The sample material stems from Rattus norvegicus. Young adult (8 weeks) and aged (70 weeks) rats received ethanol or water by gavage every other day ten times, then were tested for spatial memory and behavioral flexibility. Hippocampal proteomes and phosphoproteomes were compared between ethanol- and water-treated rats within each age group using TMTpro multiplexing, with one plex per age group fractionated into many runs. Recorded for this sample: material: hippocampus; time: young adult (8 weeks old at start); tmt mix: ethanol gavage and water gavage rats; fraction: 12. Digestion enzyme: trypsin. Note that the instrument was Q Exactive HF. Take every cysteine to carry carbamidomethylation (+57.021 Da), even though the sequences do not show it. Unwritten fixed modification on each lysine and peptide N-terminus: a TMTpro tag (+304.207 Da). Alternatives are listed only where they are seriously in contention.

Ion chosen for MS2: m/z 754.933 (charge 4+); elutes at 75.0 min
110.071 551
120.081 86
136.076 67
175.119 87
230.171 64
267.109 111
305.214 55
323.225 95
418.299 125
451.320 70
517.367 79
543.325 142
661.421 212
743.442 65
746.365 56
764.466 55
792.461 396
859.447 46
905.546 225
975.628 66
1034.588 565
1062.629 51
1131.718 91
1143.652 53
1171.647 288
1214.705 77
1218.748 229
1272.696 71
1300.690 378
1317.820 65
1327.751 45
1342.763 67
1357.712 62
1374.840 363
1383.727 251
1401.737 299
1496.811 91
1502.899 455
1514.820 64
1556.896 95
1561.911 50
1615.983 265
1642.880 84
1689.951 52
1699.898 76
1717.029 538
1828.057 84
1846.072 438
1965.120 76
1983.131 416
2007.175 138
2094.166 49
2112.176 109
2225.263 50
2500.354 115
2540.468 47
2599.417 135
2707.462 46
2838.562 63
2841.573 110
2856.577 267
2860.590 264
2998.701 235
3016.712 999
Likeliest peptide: IVSGMLEHETIQGVSGVKPTGLR
Probability: 99%
Modified residues: only the fixed ones | Share of listed intensity explained: 81% | Cleavages seen: 17 of 22 | Precursor neutral mass: 3015.703 Da | Termini: one end was not made by the enzyme | Order not shown by the fragments: S3-G4, G16-V17, P19-L22
Fragment matches: 175.119 -> y1 +R, 543.325 -> y5, 975.628 -> y6 +K, 1131.718 -> y8 +GV, 1218.748 -> y9 +S, 1317.820 -> y10 +V, 1374.840 -> y11 +G, 1502.899 -> y12 +Q, 1615.983 -> y13 +I, 1717.029 -> y14 +T, 1846.072 -> y15 +E, 1983.131 -> y16 +H, 2112.176 -> y17 +E, 2225.263 -> y18 +L, 2500.354 -> y21 +SGM, 2599.417 -> y22 +V, 418.299 -> b1 +I, 517.367 -> b2 +V, 661.421 -> b4 +SG, 792.461 -> b5 +M, 905.546 -> b6 +L, 1034.588 -> b7 +E, 1171.647 -> b8 +H, 1300.690 -> b9 +E, 1401.737 -> b10 +T, 1514.820 -> b11 +I, 1642.880 -> b12 +Q, 1699.898 -> b13 +G, 743.442 -> y12-NH3^2, 1828.057 -> y15-H2O, 1965.120 -> y16-H2O, 2094.166 -> y17-H2O, 1383.727 -> b10-H2O, 1496.811 -> b11-H2O, 1327.751 -> b20-H2O^2, 764.466 -> a5, 1143.652 -> a8, 1272.696 -> a9, 3016.712 -> parent, 267.109 -> internal EH, 110.071 -> H immonium, 305.214 -> intact tag